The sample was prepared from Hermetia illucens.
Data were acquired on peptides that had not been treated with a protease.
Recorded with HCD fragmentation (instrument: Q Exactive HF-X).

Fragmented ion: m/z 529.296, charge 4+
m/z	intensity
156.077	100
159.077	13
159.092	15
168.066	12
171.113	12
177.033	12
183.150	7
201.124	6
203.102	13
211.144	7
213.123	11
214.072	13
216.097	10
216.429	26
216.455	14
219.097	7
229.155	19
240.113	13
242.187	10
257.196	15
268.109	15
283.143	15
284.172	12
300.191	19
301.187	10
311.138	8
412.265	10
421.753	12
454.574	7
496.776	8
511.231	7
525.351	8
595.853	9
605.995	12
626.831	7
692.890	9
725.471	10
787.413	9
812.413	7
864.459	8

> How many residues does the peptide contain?
It has 20 residues.

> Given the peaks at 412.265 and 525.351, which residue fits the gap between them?
The peaks are 113.086 apart, matching leucine or isoleucine (L/I) with residue mass 113.084.

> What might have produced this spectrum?
GLKSASWGHGIASHSLIKKH (confident, 99%)

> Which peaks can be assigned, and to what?
156.077 [y1], 159.092 [imm W], 171.113 [b2], 284.172 [y2], 412.265 [y3], 525.351 [y4], 595.853 [y11++], 605.995 [y17+++], 626.831 [b13++], 692.890 [y13++], 725.471 [y6], 787.413 [b8]

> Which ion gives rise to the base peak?
The m/z 156.077 peak is y1, meaning the last residue (H), charge 1+.

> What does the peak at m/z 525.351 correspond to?
The ion observed at m/z 525.351 is y4. It represents the last 4 residues (IKKH), charge 1+.

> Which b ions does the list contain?
b2, b8 and b13.

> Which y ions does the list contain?
y1, y2, y3, y4, y6, y11, y13 and y17.